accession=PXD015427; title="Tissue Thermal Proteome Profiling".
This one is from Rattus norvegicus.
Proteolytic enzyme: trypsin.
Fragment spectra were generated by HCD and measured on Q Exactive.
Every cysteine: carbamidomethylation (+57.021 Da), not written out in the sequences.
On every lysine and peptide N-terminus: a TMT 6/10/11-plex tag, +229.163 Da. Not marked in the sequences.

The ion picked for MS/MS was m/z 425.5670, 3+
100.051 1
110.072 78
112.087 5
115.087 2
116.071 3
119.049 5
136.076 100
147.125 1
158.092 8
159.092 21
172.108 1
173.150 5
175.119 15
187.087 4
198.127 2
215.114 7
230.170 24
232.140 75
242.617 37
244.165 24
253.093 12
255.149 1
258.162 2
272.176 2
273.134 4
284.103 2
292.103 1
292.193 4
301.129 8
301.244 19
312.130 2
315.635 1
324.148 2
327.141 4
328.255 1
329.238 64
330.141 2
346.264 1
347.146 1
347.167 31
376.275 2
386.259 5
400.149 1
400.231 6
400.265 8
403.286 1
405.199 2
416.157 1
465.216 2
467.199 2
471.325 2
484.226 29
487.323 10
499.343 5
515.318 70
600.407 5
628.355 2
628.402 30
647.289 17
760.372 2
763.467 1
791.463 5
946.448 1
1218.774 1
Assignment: VWLYHDGR
Confidence in the match: near certain, 99%
Next best: nothing close
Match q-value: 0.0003 | Protein: Carnitine O-palmitoyltransferase 1, liver isoform (Cpt1a, P32198) | Protein's organism: Rattus norvegicus | Measured neutral mass: 1273.679 Da
Identified fragments:
100.051 1 ?
110.072 78 immonium H
112.087 5 immonium R-NH3
115.087 2 ?
116.071 3 ?
119.049 5 ?
136.076 100 immonium Y
147.125 1 ?
158.092 8 y1-NH3
159.092 21 immonium W
172.108 1 ?
173.150 5 ?
175.119 15 y1
187.087 4 ?
198.127 2 ?
215.114 7 y2-NH3
230.170 24 intact tag
232.140 75 y2
242.617 37 y4^2+
244.165 24 ?
253.093 12 internal HD
255.149 1 ?
258.162 2 ?
272.176 2 ?
273.134 4 internal YH-CO
284.103 2 ?
292.103 1 ?
292.193 4 ?
301.129 8 internal YH
301.244 19 a1
312.130 2 ?
315.635 1 y5-NH3^2+
324.148 2 y5^2+
327.141 4 ?
328.255 1 ?
329.238 64 b1
330.141 2 y3-NH3
346.264 1 ?
347.146 1 ?
347.167 31 y3
376.275 2 ?
386.259 5 ?
400.149 1 ?
400.231 6 ?
400.265 8 ?
403.286 1 ?
405.199 2 ?
416.157 1 internal YHD
465.216 2 y7-NH3^2+
467.199 2 y4-NH3
471.325 2 ?
484.226 29 y4
487.323 10 a2
499.343 5 ?
515.318 70 b2
600.407 5 a3
628.355 2 ?
628.402 30 b3
647.289 17 y5
760.372 2 y6
763.467 1 a4
791.463 5 b4
946.448 1 y7
1218.774 1 ?